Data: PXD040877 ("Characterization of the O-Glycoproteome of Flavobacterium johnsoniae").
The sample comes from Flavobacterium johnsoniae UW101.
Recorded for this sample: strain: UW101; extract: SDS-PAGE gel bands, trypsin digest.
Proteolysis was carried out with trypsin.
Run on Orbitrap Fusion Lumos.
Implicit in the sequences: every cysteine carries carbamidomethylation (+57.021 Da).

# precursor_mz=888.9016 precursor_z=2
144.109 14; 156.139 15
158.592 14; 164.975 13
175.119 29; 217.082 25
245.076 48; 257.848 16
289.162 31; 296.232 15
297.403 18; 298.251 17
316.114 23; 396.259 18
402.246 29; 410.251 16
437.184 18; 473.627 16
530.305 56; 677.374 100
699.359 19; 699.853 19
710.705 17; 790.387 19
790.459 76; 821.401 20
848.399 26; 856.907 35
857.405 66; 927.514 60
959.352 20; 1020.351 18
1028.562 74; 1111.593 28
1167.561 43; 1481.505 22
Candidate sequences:
* DEAGNDM[+15.9949]THLFQINR, 99%
Calculated monoisotopic mass: 1775.7897 Da; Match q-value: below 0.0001; Source protein: Uncharacterized protein (Fjoh_3246, A5FEV3); Protein positions: 1697-1711; Organism: Flavobacterium johnsoniae; Observed mass: 1775.789 Da; Order taken from the database: D1-E2, G4-M7
Peak assignments: 677.374 (y5), 790.459 (y6), 1028.562 (y8), 857.405 (prec-CH4SO^2+ iso1), 927.514 (y7), 530.305 (y4), 245.076 (b2), 856.907 (prec-CH4SO^2+), 289.162 (y2), 175.119 (y1), 402.246 (y3), 1111.593 (y9-CH4SO), 217.082 (a2), 316.114 (b3)